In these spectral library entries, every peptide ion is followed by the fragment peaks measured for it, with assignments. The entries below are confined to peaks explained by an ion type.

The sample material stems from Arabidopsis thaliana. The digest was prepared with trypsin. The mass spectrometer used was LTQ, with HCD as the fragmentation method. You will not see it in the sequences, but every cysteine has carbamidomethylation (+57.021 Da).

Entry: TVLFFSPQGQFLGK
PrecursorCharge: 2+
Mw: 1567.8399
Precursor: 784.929
Mz: [101.071,120.081,129.102,147.112,173.128,201.123,204.134,314.207,317.218,411.197,437.743,464.289,558.268,649.368,671.354,684.860,685.363,874.474,961.509,1108.578,1255.643,1368.717]
int: [19,36,11,8,72,100,17,46,9,9,11,11,21,15,28,9,10,60,34,25,14,9]
ann: ["imm. Q","imm. F","y1-H2O","y1","a2","b2","y2","b3","y3","PQGQ internal","y8 2+","y4","PQGQF internal","y6","PQGQFL internal","y12 2+","y12 2+ iso1","y8","y9","y10","y11","y12"]
Estimated confidence: 0.99

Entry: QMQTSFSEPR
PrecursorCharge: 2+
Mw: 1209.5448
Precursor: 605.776
Mz: [101.071,120.081,158.092,175.119,232.111,242.095,243.078,255.144,260.106,272.171,371.137,488.247,596.772,635.315,722.350,823.398,951.452]
int: [31,13,20,21,15,19,11,13,15,100,21,21,45,24,36,50,29]
ann: ["a1","imm. F","y1-NH3","y1","a2","b2-H2O","b2-NH3","y2-NH3","b2","y2","b3-NH3","y4","precursor-H2O 2+","y5","y6","y7","y8"]
Estimated confidence: 0.90

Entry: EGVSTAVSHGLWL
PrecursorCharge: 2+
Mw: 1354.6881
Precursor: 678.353
Mz: [102.055,110.071,132.102,159.076,159.091,169.061,187.071,268.129,286.137,318.181,395.201,712.380,713.337,882.484,983.538,1020.511,1038.520,1070.556]
int: [10,15,14,10,100,17,70,15,17,29,9,14,17,11,11,15,19,21]
ann: ["a1","imm. H","y1","a2","imm. W","b2-H2O","b2","b3-H2O","b3","y2","AVSH internal","y6","b8-H2O","y8","y9","b11-H2O","b11","y10"]
Estimated confidence: 0.99

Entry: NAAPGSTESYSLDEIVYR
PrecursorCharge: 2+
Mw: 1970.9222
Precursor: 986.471
Mz: [136.075,155.081,158.092,169.060,175.118,186.087,224.102,229.128,239.113,240.097,242.112,257.123,313.150,338.181,343.160,437.250,472.202,550.333,559.234,679.375,794.402,849.401,858.407,893.923,907.491,977.464,994.517,1157.579,1244.610,1373.653,1474.699,1561.746,1618.745,1715.809]
int: [4,11,13,7,16,87,4,6,9,20,15,50,3,16,8,13,13,9,6,18,12,15,100,18,8,3,27,16,26,12,11,5,8,40]
ann: ["imm. Y","PG internal","a2","b2-NH3","y1","b2","PGS-H2O internal","a3","b3-H2O","b3-NH3","PGS internal","b3","APGS internal","y2","PGST internal","y3","PGSTE internal","y4","PGSTES internal","y5","y6","y15-H2O 2+","y15 2+","y16 2+","y7","precursor-H2O 2+","y8","y9","y10","y11","y12","y13","y14","y15"]
Estimated confidence: 0.99

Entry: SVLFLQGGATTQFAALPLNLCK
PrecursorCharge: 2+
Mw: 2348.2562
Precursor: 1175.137
Mz: [101.071,120.081,147.113,159.113,187.109,233.165,242.150,261.160,282.181,300.192,307.143,325.187,360.229,374.244,389.219,419.267,420.223,429.251,438.272,447.260,517.243,532.347,534.271,542.335,560.345,598.299,647.356,727.387,744.407,857.491,873.475,928.528,999.566,1146.632,1274.695,1375.734,1476.788,1604.848,1661.870]
int: [3,8,3,5,16,9,6,16,7,41,17,9,3,4,6,9,8,13,7,22,3,4,12,7,7,4,3,10,100,18,3,10,9,8,4,5,8,3,10]
ann: ["imm. Q","imm. F","y1","a2","b2","LF-CO internal","LQ internal","LF internal","b3-H2O","b3","y2","PLN internal","VLF internal","LFL internal","FLQ internal","a4","y3","b4-H2O","LPLN internal","b4","y4-NH3","a5","y4","b5-H2O","b5","PLNLC internal","y5","y6-NH3","y6","y7","b9","y8","y9","y10","y11","y12","y13","y15","y16"]
Estimated confidence: 0.99